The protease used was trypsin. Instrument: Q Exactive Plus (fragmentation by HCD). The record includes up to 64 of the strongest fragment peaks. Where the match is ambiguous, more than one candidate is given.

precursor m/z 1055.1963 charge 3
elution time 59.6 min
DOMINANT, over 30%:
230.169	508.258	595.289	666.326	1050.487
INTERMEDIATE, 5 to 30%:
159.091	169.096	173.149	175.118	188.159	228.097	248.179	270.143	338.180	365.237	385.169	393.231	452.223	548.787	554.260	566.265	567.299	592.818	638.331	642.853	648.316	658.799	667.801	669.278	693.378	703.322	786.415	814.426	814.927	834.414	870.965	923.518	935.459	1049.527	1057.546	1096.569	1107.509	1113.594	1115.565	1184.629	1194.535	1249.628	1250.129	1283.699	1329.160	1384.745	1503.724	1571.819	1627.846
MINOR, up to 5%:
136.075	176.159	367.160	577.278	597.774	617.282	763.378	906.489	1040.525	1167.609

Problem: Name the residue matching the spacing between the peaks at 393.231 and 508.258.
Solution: The two peaks differ by 115.027; this matches aspartate (D), residue mass 115.027.

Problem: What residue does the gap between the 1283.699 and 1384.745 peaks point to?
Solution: The gap comes to 101.046. The residue that fits is threonine (T), residue mass 101.048.

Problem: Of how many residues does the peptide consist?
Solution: Length: 25 residues.

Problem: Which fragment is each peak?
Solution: y1 +R = 175.118 | y2 +Y = 338.180 | y3 +N = 452.223 | y4 +N = 566.265 | y5 +K[+229.1629] = 923.518 | y6 +W[+3.9949] = 1113.594 | y7 +A = 1184.629 | y7^2 = 592.818 | y8 +V = 1283.699 | y9 +T = 1384.745 | y11 +GW = 1627.846 | y11^2 = 814.426 | y12^2 +L = 870.965 | y13^2 +A = 906.489 | y17^2 = 1057.546 | y21^2 = 1249.628 | b1 +[+229.1629]-Y = 393.231 | b2 +D = 508.258 | b3 +S = 595.289 | b4 +A = 666.326 | b5 +P = 763.378 | b6 +A = 834.414 | b7 +T = 935.459 | b8 +D = 1050.487 | b9 +G = 1107.509 | b10 +S = 1194.535 | y6-17 = 1096.569 | y6-17^2 = 548.787 | y7-17 = 1167.609 | b3-18 = 577.278 | b4-18 = 648.316 | a1 = 365.237 | a3 = 567.299 | a4 = 638.331 | parent-17^3 = 1049.527 | int AP = 169.096 | int PAT = 270.143 | int PATD = 385.169 | Y immonium = 136.075 | W immonium = 159.091 | tag ion = 230.169 | y11^2 isotope = 814.927 | y21^2 isotope = 1250.129

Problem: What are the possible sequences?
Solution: [+229.1629]-YDSAPATDGSGTALGWTVAW[+3.9949]K[+229.1629]NNYR
Est. probability: 90%